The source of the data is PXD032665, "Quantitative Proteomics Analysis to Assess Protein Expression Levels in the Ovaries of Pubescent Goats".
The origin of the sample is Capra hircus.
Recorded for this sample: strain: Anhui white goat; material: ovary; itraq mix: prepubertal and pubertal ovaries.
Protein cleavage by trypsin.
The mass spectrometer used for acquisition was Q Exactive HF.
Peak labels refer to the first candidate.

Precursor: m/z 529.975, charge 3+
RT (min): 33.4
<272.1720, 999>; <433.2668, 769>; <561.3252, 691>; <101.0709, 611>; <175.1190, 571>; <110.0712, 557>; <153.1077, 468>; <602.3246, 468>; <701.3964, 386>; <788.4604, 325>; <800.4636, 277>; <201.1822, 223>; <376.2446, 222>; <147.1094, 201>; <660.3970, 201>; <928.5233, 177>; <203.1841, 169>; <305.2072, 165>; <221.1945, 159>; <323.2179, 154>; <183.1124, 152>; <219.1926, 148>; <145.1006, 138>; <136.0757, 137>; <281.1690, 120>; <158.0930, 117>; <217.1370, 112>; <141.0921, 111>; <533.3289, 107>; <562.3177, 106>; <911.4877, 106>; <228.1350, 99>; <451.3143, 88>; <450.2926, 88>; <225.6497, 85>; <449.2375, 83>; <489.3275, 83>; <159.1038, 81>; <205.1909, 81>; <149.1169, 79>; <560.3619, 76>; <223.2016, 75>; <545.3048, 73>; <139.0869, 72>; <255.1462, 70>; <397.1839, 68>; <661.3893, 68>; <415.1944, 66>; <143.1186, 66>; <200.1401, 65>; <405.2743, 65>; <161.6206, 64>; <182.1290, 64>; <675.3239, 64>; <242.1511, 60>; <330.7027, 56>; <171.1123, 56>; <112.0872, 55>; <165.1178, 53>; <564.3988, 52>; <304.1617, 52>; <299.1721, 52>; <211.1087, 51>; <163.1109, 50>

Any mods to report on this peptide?
Yes - an iTRAQ 8-plex tag on the N-terminus.

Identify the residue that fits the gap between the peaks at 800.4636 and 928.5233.
The spacing of 128.0597 matches glutamine (Q), whose residue mass is 128.0586.

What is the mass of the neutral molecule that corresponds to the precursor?
1586.903 Da, where the mass equals 3 times (m/z − 1.00728).

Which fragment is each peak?
101.0709 Q immonium; 112.0872 R-NH3 immonium; 158.0930 y1-NH3; 175.1190 y1; 299.1721 int GLQ; 304.1617 y2; 405.2743 a1; 415.1944 y3-NH3; 433.2668 b1; 533.3289 a2; 545.3048 y4; 561.3252 b2; 602.3246 y5; 660.3970 b3; 701.3964 y6; 788.4604 b4; 800.4636 y7; 911.4877 y8-NH3; 928.5233 y8

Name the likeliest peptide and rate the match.
[iTRAQ8plex]-QQVQVVGLQER - very strong, 99%

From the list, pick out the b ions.
b1, b2, b3 and b4.

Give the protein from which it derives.
Kinesin-like protein (KIF2A, A0A452EH78), residues 392 to 402; the same sequence is also encoded elsewhere (other genes: 6).

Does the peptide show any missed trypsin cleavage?
No, none.